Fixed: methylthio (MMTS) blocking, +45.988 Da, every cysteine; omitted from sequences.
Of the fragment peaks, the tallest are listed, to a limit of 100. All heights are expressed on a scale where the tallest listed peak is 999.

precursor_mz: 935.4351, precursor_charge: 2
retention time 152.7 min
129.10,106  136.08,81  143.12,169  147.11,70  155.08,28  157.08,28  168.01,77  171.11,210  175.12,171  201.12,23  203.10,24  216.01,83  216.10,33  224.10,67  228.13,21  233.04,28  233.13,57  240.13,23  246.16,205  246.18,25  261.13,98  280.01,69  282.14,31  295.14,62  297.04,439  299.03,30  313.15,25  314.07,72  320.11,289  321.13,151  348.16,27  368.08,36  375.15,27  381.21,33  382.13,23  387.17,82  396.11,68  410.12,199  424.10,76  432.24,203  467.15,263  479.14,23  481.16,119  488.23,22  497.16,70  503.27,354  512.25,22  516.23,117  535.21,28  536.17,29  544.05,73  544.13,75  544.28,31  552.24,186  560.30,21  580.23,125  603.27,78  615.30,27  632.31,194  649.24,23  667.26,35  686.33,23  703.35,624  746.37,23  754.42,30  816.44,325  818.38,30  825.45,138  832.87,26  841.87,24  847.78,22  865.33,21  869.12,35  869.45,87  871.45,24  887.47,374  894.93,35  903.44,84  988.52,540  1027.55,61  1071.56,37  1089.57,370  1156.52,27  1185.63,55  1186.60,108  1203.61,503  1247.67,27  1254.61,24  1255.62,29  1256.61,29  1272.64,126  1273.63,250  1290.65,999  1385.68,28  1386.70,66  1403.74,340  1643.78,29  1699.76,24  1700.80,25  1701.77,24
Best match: AVCM[Oxidation]LSNTTAIAEAWAR [99%]
Elemental formula: C78H128N22O25S3
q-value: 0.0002
Precursor neutral mass: 1868.856 Da
Residues whose order the peaks leave open: A1-V2
Peak assignments:
ion	m/z
a2	143.12
b2	171.11
y1	175.12
internal-LS	201.12
internal-TT	203.10
internal-NT	216.10
internal-M[Oxidation]L-CO	233.13
y2	246.16
internal-M[Oxidation]L	261.13
internal-CM[Oxidation]	297.04
b3	320.11
internal-M[Oxidation]LS	348.16
internal-EAW	387.17
internal-VCM[Oxidation]	396.11
internal-CM[Oxidation]L	410.12
y3	432.24
b4	467.15
internal-CM[Oxidation]LS	497.16
y4	503.27
b5-CH4SO	516.23
a5	552.24
b5	580.23
b6-CH4SO	603.27
y5	632.31
b6	667.26
y6-NH3	686.33
y6	703.35
y7	816.44
y15-NH3^2	841.87
b8-NH3	865.33
y8	887.47
p-CH4SO^2	903.44
y9	988.52
y10-H2O	1071.56
y10	1089.57
y11	1203.61
y12-H2O	1272.64
y12	1290.65
y13-NH3	1386.70
y13	1403.74
y15	1699.76

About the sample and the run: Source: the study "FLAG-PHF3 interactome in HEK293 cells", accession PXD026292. Species of origin: Homo sapiens. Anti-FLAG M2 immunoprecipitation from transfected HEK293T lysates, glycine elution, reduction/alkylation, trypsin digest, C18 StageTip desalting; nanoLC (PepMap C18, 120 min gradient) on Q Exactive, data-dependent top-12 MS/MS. The sample: strain: HEK293T; material: cells (anti-FLAG immunoprecipitate); treatment: empty vector control; time: 48 h after transfection; extract: glycine eluate, trypsin digest. Digestion protease: trypsin. Instrument = Q Exactive; fragmentation = HCD.